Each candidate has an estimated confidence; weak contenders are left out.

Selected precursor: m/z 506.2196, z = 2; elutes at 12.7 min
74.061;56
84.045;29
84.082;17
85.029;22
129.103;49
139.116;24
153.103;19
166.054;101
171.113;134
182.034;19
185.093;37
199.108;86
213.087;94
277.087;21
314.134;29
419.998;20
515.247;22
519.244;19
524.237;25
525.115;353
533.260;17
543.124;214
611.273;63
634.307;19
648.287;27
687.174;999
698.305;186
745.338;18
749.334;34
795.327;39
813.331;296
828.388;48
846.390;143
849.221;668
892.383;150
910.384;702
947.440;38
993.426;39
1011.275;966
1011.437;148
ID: TPDSSKTEM[Oxidation] [secure, 99%]
Modifications: oxidation on M9
Precursor error: +2.0 ppm
Explained intensity: 36%
Bonds covered: 6 of 8
Order taken from the database: K6-E8
Annotation: 910.384: y8 | 813.331: y7 | 698.305: y6 | 1011.437: precursor | 846.390: b8 | 171.113: a2 | 166.054: y1 | 199.108: b2 | 611.273: y5 | 74.061: a1 | 795.327: y7-H2O | 749.334: y7-CH4SO | 314.134: b3 | 84.045: immonium E-H2O | 524.237: y4 | 515.247: PDSSK internal | 277.087: y2-H2O | 634.307: y6-CH4SO | 84.082: immonium K-NH3

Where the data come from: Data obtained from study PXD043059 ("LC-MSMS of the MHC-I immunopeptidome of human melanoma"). The sample is from Homo sapiens. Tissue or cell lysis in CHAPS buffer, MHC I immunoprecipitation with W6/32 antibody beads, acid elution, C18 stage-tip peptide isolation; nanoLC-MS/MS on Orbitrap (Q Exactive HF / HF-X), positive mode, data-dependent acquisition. The sample: extract: MHC class I immunoprecipitated peptides. Protease: none.